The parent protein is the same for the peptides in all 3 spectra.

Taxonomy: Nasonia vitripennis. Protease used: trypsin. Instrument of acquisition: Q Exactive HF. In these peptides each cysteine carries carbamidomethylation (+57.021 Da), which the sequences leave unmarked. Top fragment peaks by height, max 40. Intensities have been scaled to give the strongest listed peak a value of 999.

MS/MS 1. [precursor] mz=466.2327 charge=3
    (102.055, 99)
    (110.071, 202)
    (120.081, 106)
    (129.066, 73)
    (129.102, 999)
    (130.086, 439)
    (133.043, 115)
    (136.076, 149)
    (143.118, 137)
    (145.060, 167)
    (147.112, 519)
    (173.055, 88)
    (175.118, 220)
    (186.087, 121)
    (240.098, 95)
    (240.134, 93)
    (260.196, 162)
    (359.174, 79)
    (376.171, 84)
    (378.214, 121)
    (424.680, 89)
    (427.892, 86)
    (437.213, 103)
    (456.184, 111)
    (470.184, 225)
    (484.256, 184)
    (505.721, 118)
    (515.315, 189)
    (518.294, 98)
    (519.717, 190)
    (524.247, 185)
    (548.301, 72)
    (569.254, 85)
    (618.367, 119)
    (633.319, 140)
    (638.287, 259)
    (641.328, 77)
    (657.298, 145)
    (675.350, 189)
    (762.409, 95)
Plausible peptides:
* DGEKPDHCVVIK (prob. 99%)
Peak identities: 129.102 [y1-18] | 147.112 [y1] | 130.086 [y1-17] | 470.184 [b8^2] | 110.071 [imm(H)] | 519.717 [b9^2] | 484.256 [y8^2] | 145.060 [a2] | 260.196 [y2] | 378.214 [y6^2] | 618.367 [y5] | 133.043 [imm(C(cam))] | 102.055 [imm(E)] | 173.055 [b2] | 427.892 [y11^3] | 569.254 [b10^2] | 359.174 [int(CVV)] | 641.328 [y11^2] | 548.301 [y9^2]

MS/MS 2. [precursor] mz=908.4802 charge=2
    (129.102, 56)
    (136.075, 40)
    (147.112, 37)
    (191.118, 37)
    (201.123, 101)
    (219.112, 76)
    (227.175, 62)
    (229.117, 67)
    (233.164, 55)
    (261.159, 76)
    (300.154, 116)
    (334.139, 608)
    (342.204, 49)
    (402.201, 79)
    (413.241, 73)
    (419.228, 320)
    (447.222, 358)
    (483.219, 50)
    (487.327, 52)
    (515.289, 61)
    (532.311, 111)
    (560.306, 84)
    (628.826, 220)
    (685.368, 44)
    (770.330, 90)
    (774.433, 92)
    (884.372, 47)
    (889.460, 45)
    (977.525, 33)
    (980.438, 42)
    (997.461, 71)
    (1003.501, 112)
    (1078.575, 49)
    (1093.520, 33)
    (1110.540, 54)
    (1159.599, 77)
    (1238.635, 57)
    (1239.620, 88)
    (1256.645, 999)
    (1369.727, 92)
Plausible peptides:
* FADILPGVNDTADNLLK (prob. 99%)
Peak identities: 1256.645 [y12] | 334.139 [b3] | 447.222 [b4] | 419.228 [a4] | 628.826 [y12^2] | 300.154 [int(ADI)] | 1003.501 [y9] | 532.311 [a5] | 201.123 [int(DI-28)] | 1369.727 [y13] | 774.433 [y7] | 1239.620 [y12-17] | 560.306 [b5] | 1159.599 [y11] | 219.112 [b2] | 413.241 [int(ADIL)] | 229.117 [int(DI)] | 227.175 [int(IL)] | 1238.635 [y12-18] | 129.102 [y1-18] | 487.327 [y4] | 483.219 [int(PGVND)] | 342.204 [int(DIL)] | 889.460 [y8] | 685.368 [y13^2] | 191.118 [a2] | 147.112 [y1]

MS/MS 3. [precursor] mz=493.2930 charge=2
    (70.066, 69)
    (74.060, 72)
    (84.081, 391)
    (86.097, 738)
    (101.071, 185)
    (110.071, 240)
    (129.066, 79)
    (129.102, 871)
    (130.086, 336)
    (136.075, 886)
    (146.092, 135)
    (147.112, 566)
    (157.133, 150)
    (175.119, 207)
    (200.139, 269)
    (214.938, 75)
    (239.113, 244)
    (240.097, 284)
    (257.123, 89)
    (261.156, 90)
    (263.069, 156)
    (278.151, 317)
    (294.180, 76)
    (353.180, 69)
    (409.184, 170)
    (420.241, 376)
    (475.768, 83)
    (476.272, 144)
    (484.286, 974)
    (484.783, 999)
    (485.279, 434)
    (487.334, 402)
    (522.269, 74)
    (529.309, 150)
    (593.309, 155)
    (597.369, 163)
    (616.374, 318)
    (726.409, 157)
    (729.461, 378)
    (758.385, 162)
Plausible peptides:
* QQLEAIRK (prob. 99%)
Peak identities: 484.783 [prec-17^2] | 484.286 [prec-18^2] | 129.102 [y1-18] | 86.097 [imm(L/I)] | 147.112 [y1] | 487.334 [y4] | 84.081 [imm(K-17)] | 729.461 [y6] | 420.241 [b7^2] | 130.086 [y1-17] | 616.374 [y5] | 240.097 [b2-17] | 239.113 [b2-18] | 101.071 [a1] | 257.123 [b2] | 353.180 [b3-17]

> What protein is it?
inositol-3-phosphate synthase (100120488, A0A7M7G4S9).

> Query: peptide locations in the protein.
QQLEAIRK (204-211), FADILPGVNDTADNLLK (236-252), DGEKPDHCVVIK (376-387).

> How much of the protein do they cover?
7% coverage, from 37 of 522 residues.